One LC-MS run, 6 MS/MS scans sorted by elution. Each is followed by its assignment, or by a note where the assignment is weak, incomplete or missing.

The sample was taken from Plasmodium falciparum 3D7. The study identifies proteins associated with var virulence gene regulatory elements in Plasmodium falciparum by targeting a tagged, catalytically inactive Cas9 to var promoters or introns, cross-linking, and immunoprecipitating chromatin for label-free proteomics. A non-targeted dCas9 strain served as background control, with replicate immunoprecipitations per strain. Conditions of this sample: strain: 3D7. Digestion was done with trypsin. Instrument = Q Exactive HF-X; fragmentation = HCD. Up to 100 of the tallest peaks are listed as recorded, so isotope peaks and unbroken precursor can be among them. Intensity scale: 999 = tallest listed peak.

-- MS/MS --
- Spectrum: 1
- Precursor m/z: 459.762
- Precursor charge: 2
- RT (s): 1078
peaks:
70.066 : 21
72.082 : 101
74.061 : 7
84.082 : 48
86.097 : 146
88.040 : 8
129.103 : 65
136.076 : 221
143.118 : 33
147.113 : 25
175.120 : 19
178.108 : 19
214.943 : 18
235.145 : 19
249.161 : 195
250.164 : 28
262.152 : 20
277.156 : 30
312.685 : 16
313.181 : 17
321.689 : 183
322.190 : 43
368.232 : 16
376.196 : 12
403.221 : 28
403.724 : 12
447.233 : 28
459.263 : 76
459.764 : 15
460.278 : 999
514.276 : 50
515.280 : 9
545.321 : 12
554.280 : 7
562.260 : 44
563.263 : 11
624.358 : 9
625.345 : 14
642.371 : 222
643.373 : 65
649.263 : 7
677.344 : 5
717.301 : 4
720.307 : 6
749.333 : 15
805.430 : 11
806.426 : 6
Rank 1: IYPGRGQK (moderate, 70%)
Precursor neutral mass: 917.509 Da
Peak annotations: 70.066 P immonium, 84.082 K-NH3 immonium, 86.097 L/I immonium, 129.103 y1-H2O, 136.076 Y immonium, 147.113 y1, 249.161 a2, 250.164 a2 M+1, 277.156 b2, 321.689 y6 2+, 322.190 y6 2+ M+1, 403.221 y7 2+, 403.724 y7 2+ M+1, 459.764 prec 2+, 545.321 y5, 625.345 y6-NH3, 642.371 y6, 643.373 y6 M+1, 805.430 y7, 806.426 y7 M+1

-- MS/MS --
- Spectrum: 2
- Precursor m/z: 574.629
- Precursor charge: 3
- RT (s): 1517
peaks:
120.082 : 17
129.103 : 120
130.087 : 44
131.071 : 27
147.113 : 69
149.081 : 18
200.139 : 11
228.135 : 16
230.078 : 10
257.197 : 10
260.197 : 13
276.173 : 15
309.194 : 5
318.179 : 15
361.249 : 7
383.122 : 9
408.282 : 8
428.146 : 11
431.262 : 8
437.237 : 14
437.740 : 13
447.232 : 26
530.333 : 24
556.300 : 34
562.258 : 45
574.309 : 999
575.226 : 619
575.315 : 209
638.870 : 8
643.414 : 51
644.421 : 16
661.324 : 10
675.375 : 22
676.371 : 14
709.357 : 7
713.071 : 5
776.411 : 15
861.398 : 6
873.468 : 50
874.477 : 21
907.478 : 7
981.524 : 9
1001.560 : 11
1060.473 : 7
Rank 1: ESDNFKKPTGGEATIK (very high, 99%)
Elemental formula: C74H120N20O27 | Explained intensity: 16% | Cleavages seen: 8 of 15 | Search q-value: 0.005 | Protein: Uncharacterized protein (PF3D7_1115800, Q8IIK7) | Position in protein: 147-162 | Taxon: Plasmodium falciparum | Precursor neutral mass: 1720.865 Da
Peak annotations: 120.082 F immonium, 129.103 y1-H2O, 130.087 y1-NH3, 147.113 y1, 260.197 y2, 361.249 y3, 428.146 b4-H2O, 437.237 y9 2+, 437.740 y9 2+ M+1, 638.870 y12 2+, 675.375 y7, 776.411 y8, 873.468 y9, 874.477 y9 M+1, 1001.560 y10

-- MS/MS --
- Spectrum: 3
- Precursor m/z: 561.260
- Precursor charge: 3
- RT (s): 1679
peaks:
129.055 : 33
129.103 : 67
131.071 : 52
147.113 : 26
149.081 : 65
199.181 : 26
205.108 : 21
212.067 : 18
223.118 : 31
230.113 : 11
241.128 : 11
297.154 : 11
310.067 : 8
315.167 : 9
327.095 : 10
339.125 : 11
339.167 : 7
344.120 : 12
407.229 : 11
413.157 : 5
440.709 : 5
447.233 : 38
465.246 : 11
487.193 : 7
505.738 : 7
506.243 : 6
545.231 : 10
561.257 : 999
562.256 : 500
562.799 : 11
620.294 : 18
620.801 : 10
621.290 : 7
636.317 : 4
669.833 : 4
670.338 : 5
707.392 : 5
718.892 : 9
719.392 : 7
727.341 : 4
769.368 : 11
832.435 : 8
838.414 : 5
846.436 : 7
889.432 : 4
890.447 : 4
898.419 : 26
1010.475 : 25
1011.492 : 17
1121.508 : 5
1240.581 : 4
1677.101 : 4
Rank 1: NNDVTQGDMNKGFNK (very high, 99%)
Elemental formula: C68H108N22O26S | Explained intensity: 57% | Cleavages seen: 8 of 14 | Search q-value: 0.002 | Protein: FoP domain-containing protein, putative (PF3D7_0519700, C0H4F1) | Position in protein: 175-189 | Taxon: Plasmodium falciparum | Precursor neutral mass: 1680.758 Da
Peak annotations: 129.103 y1-H2O, 147.113 y1, 212.067 b2-NH3, 327.095 b3-NH3, 344.120 b3, 447.233 y4-H2O, 465.246 y4, 505.738 y9 2+, 506.243 y9 2+ M+1, 561.257 prec 3+, 620.294 y11 2+, 620.801 y11 2+ M+1, 669.833 y12 2+, 670.338 y12 2+ M+1, 707.392 y6, 727.341 y13 2+, 838.414 y7, 1010.475 y9, 1121.508 y10-NH3

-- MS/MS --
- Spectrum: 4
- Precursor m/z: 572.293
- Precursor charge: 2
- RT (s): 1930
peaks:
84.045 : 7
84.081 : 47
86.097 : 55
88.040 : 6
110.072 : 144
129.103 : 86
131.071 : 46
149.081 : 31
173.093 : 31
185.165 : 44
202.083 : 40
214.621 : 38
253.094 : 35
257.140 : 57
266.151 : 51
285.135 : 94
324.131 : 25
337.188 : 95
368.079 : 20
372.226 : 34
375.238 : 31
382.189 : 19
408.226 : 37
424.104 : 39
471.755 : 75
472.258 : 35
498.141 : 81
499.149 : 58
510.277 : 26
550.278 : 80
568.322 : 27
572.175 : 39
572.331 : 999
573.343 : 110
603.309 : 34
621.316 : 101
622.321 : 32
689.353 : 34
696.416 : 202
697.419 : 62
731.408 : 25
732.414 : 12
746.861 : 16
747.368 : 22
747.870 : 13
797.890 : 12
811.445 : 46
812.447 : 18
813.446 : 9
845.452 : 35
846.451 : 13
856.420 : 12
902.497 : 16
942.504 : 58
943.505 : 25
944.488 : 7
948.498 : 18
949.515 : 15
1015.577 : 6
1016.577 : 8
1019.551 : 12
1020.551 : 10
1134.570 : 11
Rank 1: SNPNNEISLR (low, 60%)
Precursor neutral mass: 1142.571 Da
Peak annotations: 84.045 E-H2O immonium, 86.097 L/I immonium, 202.083 b2, 375.238 y3, 471.755 y8 2+, 472.258 y8 2+ M+1, 731.408 y6, 732.414 y6 M+1, 845.452 y7, 846.451 y7 M+1, 942.504 y8, 943.505 y8 M+1
Likely interfering peptide: HFPPAAATDTAADAHDPARPGAK (4+, m/z 572.03): 285.135 b2, 372.226 y4, 382.189 b3, 550.278 b5, 621.316 b6, 696.416 y7, 811.445 y8, 948.498 y9, 1134.570 y11

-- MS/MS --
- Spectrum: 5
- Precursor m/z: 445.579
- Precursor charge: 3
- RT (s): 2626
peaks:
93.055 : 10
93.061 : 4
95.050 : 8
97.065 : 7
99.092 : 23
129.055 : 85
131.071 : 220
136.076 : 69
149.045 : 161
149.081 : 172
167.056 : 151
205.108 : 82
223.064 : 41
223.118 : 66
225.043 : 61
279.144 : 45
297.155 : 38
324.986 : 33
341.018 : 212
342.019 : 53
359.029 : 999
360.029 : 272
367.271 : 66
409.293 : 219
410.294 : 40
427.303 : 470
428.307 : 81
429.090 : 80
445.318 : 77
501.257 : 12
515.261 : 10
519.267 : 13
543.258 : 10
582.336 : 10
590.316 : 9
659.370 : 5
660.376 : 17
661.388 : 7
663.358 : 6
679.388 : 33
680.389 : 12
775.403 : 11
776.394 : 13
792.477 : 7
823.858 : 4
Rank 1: YELHLPGLAHGK (low, 60%)
Precursor neutral mass: 1333.715 Da
Peak annotations: 136.076 Y immonium, 515.261 a4, 543.258 b4, 582.336 y6, 679.388 y7, 680.389 y7 M+1, 792.477 y8

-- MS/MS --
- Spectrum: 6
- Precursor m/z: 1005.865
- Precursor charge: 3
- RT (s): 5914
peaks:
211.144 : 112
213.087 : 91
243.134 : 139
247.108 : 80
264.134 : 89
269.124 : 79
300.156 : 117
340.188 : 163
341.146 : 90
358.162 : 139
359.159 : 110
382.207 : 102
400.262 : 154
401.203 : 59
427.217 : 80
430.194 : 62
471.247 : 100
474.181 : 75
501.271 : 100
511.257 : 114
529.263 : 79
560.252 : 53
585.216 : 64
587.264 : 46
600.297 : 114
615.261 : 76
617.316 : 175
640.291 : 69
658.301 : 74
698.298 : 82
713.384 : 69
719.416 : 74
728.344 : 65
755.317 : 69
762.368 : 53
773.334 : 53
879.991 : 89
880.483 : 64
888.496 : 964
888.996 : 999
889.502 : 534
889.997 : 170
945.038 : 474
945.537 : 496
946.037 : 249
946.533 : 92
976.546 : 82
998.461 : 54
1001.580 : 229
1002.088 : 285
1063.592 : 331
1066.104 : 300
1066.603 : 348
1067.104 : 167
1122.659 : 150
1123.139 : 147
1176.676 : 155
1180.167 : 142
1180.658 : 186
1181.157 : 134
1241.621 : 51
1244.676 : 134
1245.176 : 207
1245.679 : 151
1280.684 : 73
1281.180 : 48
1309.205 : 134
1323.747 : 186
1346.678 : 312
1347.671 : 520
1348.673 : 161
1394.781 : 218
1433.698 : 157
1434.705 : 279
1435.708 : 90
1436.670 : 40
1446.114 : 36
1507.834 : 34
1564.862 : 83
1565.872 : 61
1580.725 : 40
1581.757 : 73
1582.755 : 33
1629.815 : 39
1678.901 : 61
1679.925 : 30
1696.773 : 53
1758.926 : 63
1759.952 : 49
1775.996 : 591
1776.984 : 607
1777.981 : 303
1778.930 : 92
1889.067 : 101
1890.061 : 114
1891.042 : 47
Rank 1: not identified
Precursor neutral mass: 3014.573 Da